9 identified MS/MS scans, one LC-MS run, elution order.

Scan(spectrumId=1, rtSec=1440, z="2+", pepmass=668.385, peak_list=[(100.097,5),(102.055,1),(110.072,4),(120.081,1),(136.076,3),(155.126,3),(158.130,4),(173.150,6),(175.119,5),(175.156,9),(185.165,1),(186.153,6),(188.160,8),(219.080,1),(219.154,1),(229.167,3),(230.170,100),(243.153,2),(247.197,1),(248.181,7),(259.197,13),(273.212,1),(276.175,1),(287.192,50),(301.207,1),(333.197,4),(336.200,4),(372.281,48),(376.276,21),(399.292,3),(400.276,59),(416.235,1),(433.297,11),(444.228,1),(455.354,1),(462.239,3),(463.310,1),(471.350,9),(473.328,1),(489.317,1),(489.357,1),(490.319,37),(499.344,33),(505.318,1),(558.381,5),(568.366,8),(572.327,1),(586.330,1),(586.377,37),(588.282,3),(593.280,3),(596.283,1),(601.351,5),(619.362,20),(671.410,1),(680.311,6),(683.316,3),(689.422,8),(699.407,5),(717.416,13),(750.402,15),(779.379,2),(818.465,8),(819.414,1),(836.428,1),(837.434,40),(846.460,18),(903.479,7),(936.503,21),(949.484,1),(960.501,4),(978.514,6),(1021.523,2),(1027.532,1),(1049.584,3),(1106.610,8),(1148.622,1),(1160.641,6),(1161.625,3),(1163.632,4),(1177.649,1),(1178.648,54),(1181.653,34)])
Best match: (+229.16)-GIVSMEGGK(+229.16), 99%
PTMs: a TMT 6/10/11-plex tag on the N-terminus and a TMT 6/10/11-plex tag on K9; Theoretical neutral mass: 1334.7634 Da
Peaks accounted for:
102.055: immonium E
219.080: SM internal
230.170: cleaved tag
259.197: a1
287.192: b1
372.281: a2
376.276: y1
400.276: b2
433.297: y2
471.350: a3
490.319: y3
499.344: b3
558.381: a4
568.366: b4-H2O
586.377: b4
601.351: y4-H2O
619.362: y4
689.422: a5
699.407: b5-H2O
717.416: b5
750.402: y5
818.465: a6
837.434: y6
846.460: b6
903.479: b7
936.503: y7
960.501: b8
1049.584: y8

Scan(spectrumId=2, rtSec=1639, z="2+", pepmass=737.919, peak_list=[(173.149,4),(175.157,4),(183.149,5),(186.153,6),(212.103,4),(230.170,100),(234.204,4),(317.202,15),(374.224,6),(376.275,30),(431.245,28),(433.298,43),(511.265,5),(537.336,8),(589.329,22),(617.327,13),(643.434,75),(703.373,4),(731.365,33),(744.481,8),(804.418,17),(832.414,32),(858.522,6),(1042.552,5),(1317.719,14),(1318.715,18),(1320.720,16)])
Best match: (+229.16)-SGGWNTPIGK(+229.16), 99%
PTMs: a TMT 6/10/11-plex tag on the N-terminus and a TMT 6/10/11-plex tag on K10; Theoretical neutral mass: 1473.8346 Da
Peaks accounted for:
230.170: cleaved tag
317.202: b1
374.224: b2
376.275: y1
431.245: b3
433.298: y2
589.329: a4
617.327: b4
643.434: y4
703.373: a5
731.365: b5
744.481: y5
804.418: a6
832.414: b6
858.522: y6
1042.552: b8

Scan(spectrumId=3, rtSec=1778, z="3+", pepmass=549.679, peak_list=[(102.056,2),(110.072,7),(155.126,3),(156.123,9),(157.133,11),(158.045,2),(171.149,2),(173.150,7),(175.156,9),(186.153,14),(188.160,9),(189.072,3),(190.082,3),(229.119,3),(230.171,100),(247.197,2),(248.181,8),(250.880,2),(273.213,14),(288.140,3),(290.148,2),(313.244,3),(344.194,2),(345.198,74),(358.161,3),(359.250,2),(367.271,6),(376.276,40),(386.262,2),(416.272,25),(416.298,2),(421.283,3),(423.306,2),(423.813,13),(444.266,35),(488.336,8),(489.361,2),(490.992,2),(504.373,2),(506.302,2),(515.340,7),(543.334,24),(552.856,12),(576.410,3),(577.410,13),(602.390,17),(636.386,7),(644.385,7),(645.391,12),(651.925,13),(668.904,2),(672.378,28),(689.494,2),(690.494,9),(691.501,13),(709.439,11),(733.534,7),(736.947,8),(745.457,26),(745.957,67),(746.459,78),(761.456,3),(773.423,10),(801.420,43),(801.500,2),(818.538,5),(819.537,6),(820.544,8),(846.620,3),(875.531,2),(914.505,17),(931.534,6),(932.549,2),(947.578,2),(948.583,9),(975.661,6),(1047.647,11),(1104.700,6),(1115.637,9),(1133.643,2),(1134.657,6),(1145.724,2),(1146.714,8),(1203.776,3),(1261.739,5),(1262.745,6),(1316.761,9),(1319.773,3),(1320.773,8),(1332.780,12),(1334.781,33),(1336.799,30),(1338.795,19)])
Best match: (+229.16)-DVVEELK(+229.16)K(+229.16), 99%
PTMs: a TMT 6/10/11-plex tag on the N-terminus, a TMT 6/10/11-plex tag on K7 and a TMT 6/10/11-plex tag on K8; Theoretical neutral mass: 1646.0223 Da
Peaks accounted for:
102.056: immonium E
230.171: cleaved tag
345.198: b1
358.161: VEE internal
359.250: y1-NH3
367.271: y2(2+)
376.276: y1
416.272: a2
423.813: y3(2+)
444.266: b2
488.336: y4(2+)
515.340: a3
543.334: b3
552.856: y5(2+)
602.390: y6(2+)
636.386: b7(2+)
644.385: a4
651.925: y7(2+)
672.378: b4
733.534: y2
773.423: a5
801.420: b5
846.620: y3
914.505: b6
975.661: y4
1104.700: y5
1203.776: y6

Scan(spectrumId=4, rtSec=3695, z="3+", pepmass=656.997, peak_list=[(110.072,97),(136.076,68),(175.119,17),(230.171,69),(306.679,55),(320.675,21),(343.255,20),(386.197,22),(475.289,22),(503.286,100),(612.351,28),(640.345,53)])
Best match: (+229.16)-LC(+57.02)HMYYNWQGIVR, 90%
PTMs: a TMT 6/10/11-plex tag on the N-terminus and carbamidomethylation on C2; Theoretical neutral mass: 1967.9701 Da
Peaks accounted for:
110.072: immonium H
136.076: immonium Y
175.119: y1
230.171: cleaved tag
320.675: b3(2+)
343.255: b1
386.197: b4(2+)
475.289: a2
503.286: b2
612.351: a3
640.345: b3

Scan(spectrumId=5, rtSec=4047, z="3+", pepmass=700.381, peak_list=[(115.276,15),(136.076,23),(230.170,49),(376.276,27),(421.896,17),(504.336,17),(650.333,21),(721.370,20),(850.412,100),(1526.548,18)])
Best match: (+229.16)-YGAEAEYLGIGLEQK(+229.16), 90%
PTMs: a TMT 6/10/11-plex tag on the N-terminus and a TMT 6/10/11-plex tag on K15; Theoretical neutral mass: 2098.1352 Da
Peaks accounted for:
136.076: immonium Y
230.170: cleaved tag
376.276: y1
504.336: y2
650.333: b4
721.370: b5
850.412: b6

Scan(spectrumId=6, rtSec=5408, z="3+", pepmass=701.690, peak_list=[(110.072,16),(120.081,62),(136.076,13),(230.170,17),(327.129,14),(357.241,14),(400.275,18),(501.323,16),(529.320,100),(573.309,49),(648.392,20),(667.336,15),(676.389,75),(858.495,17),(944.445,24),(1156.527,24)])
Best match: (+229.16)-GLEFLSAPDNYYESLR, 90%
PTMs: a TMT 6/10/11-plex tag on the N-terminus; Theoretical neutral mass: 2102.0523 Da
Peaks accounted for:
120.081: immonium F
136.076: immonium Y
230.170: cleaved tag
327.129: PDN internal
400.275: b2
501.323: a3
529.320: b3
648.392: a4
667.336: y5
676.389: b4
858.495: b6-H2O
944.445: y7
1156.527: y9

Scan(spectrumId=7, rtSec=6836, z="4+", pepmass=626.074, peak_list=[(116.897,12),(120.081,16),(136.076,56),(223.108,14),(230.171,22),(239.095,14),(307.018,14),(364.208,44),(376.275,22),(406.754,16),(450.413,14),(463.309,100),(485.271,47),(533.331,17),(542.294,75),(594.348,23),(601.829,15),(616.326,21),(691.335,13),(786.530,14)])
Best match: (+229.16)-GVFHGIENFINEASYMSK(+229.16), 90%
PTMs: a TMT 6/10/11-plex tag on the N-terminus and a TMT 6/10/11-plex tag on K18; Theoretical neutral mass: 2500.2826 Da
Peaks accounted for:
120.081: immonium F
136.076: immonium Y
230.171: cleaved tag
364.208: b5(2+)
376.275: y1
463.309: y2
485.271: b7(2+)
533.331: b3
542.294: b8(2+)
594.348: y3

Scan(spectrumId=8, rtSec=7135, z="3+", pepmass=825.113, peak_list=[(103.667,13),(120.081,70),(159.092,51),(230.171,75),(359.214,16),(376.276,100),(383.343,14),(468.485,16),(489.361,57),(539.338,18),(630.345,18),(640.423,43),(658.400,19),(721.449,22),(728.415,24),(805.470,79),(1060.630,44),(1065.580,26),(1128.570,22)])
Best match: (+229.16)-EQLQLDDGWVPLETMLK(+229.16), 90%
PTMs: a TMT 6/10/11-plex tag on the N-terminus and a TMT 6/10/11-plex tag on K17; Theoretical neutral mass: 2472.3340 Da
Peaks accounted for:
159.092: immonium W
230.171: cleaved tag
359.214: b1
376.276: y1
489.361: y2
721.449: y4
728.415: b4
1060.630: y7
1128.570: b8

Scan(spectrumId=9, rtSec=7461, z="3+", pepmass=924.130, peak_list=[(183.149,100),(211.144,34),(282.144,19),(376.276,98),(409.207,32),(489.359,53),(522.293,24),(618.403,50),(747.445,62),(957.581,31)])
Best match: (+42.01)-AAPIESLLNEIC(+57.02)ESEDPIEELK(+229.16), 90%
PTMs: acetylation on the N-terminus, carbamidomethylation on C12 and a TMT 6/10/11-plex tag on K22; Theoretical neutral mass: 2769.3833 Da
Peaks accounted for:
183.149: PI-CO internal
211.144: PI internal
282.144: b3
376.276: y1
489.359: y2
618.403: y3
747.445: y4
957.581: y6

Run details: The sample is from Danio rerio. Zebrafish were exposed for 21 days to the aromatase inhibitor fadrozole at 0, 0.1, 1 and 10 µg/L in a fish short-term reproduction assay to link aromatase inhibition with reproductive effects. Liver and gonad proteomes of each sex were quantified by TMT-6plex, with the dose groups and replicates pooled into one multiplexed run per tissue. Sample details: material: testis; time: 21 days exposure. Proteolysis was carried out with trypsin. Measurements were performed with Q Exactive as the instrument.